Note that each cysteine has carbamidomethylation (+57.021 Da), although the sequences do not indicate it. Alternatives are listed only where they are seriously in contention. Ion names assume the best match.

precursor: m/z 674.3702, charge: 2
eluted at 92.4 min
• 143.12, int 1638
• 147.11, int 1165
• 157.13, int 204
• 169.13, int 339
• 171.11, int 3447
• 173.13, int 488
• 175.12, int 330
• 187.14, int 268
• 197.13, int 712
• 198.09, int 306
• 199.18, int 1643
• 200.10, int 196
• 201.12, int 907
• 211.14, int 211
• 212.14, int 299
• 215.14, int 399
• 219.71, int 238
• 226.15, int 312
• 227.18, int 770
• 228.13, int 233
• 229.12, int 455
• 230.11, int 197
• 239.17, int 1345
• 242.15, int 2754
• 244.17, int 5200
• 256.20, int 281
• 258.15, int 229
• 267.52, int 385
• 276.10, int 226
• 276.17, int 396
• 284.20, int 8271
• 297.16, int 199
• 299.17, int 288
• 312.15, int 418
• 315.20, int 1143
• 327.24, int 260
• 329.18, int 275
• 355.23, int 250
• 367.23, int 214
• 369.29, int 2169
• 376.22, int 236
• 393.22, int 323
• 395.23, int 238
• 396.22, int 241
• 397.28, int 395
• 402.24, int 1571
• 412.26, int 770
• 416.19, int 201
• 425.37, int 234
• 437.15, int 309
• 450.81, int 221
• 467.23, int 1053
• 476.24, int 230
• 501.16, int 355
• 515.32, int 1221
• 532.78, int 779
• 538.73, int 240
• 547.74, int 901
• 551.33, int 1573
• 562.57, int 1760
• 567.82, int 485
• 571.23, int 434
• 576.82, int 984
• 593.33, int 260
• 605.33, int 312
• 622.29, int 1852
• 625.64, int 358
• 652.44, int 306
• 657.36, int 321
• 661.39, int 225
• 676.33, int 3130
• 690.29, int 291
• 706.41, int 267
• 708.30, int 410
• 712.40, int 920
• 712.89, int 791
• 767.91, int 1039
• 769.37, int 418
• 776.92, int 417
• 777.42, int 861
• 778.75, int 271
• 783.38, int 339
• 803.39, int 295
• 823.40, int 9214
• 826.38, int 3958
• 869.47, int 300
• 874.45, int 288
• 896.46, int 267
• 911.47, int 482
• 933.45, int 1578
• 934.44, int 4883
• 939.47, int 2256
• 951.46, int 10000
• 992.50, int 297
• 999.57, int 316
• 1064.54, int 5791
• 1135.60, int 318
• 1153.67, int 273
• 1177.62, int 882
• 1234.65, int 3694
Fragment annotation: 147.11 y1, 244.17 y2, 315.20 y3, 402.24 y4, 515.32 y5, 951.46 y8, 476.24 y8++, 1064.54 y9, 532.78 y9++, 1177.62 y10, 1234.65 y11, 171.11 b2, 284.20 b3, 397.28 b4, 226.15 y2-H2O, 933.45 y8-H2O, 934.44 y8-NH3, 467.23 y8-H2O++, 143.12 a2, 256.20 a3, 369.29 a4, 173.13 internal-LS-CO, 199.18 internal-LI-CO, 201.12 internal-LS, 227.18 internal-LI, 437.15 internal-Q[+0.9840]FC
Putative peptide: IGLIQ[+0.9840]FCLSAPK (99%)
Mods: deamidation on Q5; Theoretical neutral mass: 1346.7268 Da; Mass error: -0.7 ppm; Matched intensity: 54%; Bond coverage: 9 of 11; From protein: T-complex protein 1 subunit delta (CCT4, P50991)

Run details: The biological source of the sample is Homo sapiens. Sample details: strain: NB4; material: cells; medium: RPMI-1640; method: label-free nanoLC-MS/MS, Q Exactive, Top10 HCD. The digest was prepared with trypsin. Fragmentation type: HCD.